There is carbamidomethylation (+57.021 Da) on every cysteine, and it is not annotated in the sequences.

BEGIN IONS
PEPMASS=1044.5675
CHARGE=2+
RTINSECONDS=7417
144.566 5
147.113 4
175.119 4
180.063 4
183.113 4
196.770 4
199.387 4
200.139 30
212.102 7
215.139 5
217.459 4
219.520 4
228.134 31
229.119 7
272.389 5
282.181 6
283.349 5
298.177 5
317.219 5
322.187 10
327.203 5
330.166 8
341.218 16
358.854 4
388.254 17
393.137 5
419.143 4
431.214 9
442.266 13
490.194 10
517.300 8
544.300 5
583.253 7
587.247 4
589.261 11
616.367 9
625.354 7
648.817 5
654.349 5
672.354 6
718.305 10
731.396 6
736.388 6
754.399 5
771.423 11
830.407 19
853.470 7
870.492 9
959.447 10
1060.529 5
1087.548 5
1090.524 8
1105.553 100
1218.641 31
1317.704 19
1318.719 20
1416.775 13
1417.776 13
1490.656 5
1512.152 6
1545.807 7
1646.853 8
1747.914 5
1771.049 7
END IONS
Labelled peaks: 147.113 (y1) | 200.139 (a2) | 212.102 (int PN) | 215.139 (int LT) | 228.134 (b2) | 229.119 (int EV) | 317.219 (y3) | 330.166 (int TEV) | 341.218 (b3) | 388.254 (y4) | 393.137 (int NYD) | 431.214 (int TTEV) | 442.266 (b4) | 490.194 (int PNYD) | 517.300 (y5) | 589.261 (int PNYDV) | 616.367 (y6) | 654.349 (b6-H2O) | 672.354 (b6) | 718.305 (int PNYDVE) | 731.396 (y7) | 754.399 (b7-NH3) | 771.423 (b7) | 853.470 (b8-NH3) | 870.492 (b8) | 1087.548 (y10-H2O) | 1105.553 (y10) | 1218.641 (y11) | 1317.704 (y12) | 1318.719 (y12 iso1) | 1416.775 (y13) | 1417.776 (y13 iso1) | 1545.807 (y14) | 1646.853 (y15) | 1747.914 (y16)
Top hit: NILTTEVVIPNYDVEAGIK (very high, 99%)
Theoretical neutral mass: 2087.1150 Da
Error: +2.6 ppm
Explained intensity: 74%
Bonds covered: 14 of 18
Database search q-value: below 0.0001
From protein: Apolipoprotein Ba (apoba, A0A8C4DSJ0)
Location: 1048-1066
Protein's organism: Dicentrarchus labrax
Observed mass: 2087.120 Da
Order taken from the database: N1-I2, P10-Y12, G17-I18

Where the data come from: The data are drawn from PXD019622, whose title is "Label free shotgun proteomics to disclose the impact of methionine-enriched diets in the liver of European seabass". Sample from Dicentrarchus labrax. Conditions of this sample: material: liver; time: 85 days of feeding. Protein digestion was performed with trypsin. Run on Q Exactive.